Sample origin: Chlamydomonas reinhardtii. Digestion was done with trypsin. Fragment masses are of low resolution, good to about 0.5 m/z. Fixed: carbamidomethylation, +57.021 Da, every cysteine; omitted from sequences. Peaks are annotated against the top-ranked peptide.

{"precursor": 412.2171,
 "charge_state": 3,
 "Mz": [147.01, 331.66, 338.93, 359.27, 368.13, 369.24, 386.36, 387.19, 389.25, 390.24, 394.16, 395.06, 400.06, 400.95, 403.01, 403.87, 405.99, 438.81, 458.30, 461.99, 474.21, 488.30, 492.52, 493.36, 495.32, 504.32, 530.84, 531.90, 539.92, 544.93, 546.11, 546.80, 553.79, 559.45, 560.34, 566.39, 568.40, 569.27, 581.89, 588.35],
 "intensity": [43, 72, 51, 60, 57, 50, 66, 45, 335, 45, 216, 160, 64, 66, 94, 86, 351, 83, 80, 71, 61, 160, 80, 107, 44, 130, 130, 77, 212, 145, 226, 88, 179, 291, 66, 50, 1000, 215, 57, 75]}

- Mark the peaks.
  147.01: y1; 389.25: y3; 488.30: y4; 359.27: y7²⁺; 568.40: y11²⁺; 403.01: b4; 544.93: b11²⁺; 559.45: y5 or y11-H2O²⁺; 390.24: y3 isotope

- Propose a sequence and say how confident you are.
  * VATMDSAAVELK, very strong, 99%

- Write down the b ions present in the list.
  b4 and b11.

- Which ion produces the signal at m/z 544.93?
  It is b11²⁺ at m/z 544.93: the first 11 residues (VATMDSAAVEL), charge 2+.

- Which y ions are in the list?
  y1, y3, y4, y7 and y11.

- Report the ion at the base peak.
  What appears at m/z 568.40 is y11²⁺, namely the last 11 residues (ATMDSAAVELK), charge 2+.